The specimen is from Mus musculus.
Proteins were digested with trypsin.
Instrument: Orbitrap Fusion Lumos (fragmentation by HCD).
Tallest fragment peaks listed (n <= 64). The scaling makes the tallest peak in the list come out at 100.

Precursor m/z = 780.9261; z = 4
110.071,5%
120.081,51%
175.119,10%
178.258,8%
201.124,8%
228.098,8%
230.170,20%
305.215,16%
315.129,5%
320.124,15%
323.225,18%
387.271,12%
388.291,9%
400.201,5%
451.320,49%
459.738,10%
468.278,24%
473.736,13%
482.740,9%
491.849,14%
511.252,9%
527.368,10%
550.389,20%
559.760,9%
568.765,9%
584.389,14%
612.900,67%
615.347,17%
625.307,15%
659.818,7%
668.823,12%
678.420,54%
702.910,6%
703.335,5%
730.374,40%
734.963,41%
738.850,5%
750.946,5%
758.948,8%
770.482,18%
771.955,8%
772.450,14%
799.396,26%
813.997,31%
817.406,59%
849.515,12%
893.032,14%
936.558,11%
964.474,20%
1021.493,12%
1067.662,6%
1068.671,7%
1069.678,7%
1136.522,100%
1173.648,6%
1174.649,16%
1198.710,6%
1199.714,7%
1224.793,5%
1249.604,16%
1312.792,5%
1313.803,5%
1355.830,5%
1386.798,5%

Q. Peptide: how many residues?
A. Peptide length = 21 residues.

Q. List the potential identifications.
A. (+304.21)-YFDSFGDLSSASAIMGNAK(+304.21)VK(+304.21) [firm]

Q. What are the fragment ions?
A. 120.081 [imm. F], 201.124 [int. LS], 305.215 [whole tag], 320.124 [int. FGD], 451.320 [y1], 468.278 [b1], 491.849 [y3^2], 527.368 [y4^2], 550.389 [y2], 584.389 [y5^2], 612.900 [y6^2], 615.347 [b2], 678.420 [y7^2], 730.374 [b3], 734.963 [y8^2], 770.482 [y9^2], 799.396 [b4-18], 813.997 [y10^2], 817.406 [b4], 849.515 [y11^2], 893.032 [y12^2], 964.474 [b5], 1021.493 [b6], 1136.522 [b7], 1224.793 [y6], 1249.604 [b8], 1355.830 [y7]

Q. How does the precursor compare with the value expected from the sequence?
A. The error is -1.0 ppm, given a calculated m/z of 780.9269.

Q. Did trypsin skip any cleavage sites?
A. Missed cleavages: 1; C-terminal to K19.

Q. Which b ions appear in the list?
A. b1, b2, b3, b4, b5, b6, b7 and b8.